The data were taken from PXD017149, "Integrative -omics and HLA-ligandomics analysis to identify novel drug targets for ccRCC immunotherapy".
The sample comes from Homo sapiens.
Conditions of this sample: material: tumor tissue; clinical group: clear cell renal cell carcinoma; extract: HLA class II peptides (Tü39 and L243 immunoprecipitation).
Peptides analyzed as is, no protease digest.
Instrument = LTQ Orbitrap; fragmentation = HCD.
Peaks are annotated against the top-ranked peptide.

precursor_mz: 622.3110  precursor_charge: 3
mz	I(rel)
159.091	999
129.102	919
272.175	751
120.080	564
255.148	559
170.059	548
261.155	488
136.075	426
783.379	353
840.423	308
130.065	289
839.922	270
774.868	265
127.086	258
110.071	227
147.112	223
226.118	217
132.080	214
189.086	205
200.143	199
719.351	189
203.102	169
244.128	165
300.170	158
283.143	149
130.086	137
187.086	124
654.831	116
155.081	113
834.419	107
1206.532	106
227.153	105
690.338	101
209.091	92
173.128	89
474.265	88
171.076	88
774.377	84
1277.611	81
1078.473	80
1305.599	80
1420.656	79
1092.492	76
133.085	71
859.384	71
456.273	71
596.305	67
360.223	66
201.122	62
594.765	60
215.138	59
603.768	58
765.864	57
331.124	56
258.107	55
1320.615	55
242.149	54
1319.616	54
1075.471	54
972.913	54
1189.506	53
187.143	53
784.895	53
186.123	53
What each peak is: 147.112 y1+ | 261.155 y2+ | 360.223 y3+ | 474.265 y4+ | 690.338 y6+ | 654.831 y11++ | 719.351 y12++ | 783.379 y13++ | 839.922 y14++ | 300.170 b2+ | 129.102 y1-H2O+ | 130.086 y1-NH3+ | 244.128 y2-NH3+ | 1420.656 y12-NH3+ | 774.377 y13-H2O++ | 774.868 y13-NH3++ | 272.175 a2+ | 242.149 LQ internal | 258.107 QE internal | 331.124 SEN internal | 136.075 immonium Y | 159.091 immonium W | 840.423 y14++ isotope
Best match: WLQEIDRYASENVNK
Reliability: 0.99
Elemental formula: C82H125N23O27; Error: -0.2 ppm; Matched intensity: 52%; Bond coverage: 9 of 14; Residues whose order the peaks leave open: I5-A9, S10-E11